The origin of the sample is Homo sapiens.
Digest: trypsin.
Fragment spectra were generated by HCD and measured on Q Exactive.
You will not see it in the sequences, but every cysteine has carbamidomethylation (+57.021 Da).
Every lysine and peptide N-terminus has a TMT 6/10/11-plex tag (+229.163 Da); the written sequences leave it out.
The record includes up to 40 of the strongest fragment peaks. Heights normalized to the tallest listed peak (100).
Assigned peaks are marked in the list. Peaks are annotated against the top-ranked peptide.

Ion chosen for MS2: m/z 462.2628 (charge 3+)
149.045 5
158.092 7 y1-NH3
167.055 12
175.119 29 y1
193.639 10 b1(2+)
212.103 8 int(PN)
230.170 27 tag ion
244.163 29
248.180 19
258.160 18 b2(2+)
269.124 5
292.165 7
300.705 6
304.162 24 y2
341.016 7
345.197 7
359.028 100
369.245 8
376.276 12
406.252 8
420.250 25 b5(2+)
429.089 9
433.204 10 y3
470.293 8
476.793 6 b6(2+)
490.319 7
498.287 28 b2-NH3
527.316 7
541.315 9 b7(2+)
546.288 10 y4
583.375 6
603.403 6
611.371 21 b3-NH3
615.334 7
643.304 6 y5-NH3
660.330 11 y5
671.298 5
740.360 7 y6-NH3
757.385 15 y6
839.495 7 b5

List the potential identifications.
{"RELPNIEER": "very strong"}

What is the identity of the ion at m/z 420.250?
m/z 420.250, ion b5(2+), the first 5 residues (RELPN), charge 2+.

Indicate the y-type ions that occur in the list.
y1, y2, y3, y4, y5 and y6.

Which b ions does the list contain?
b1, b2, b5, b6 and b7.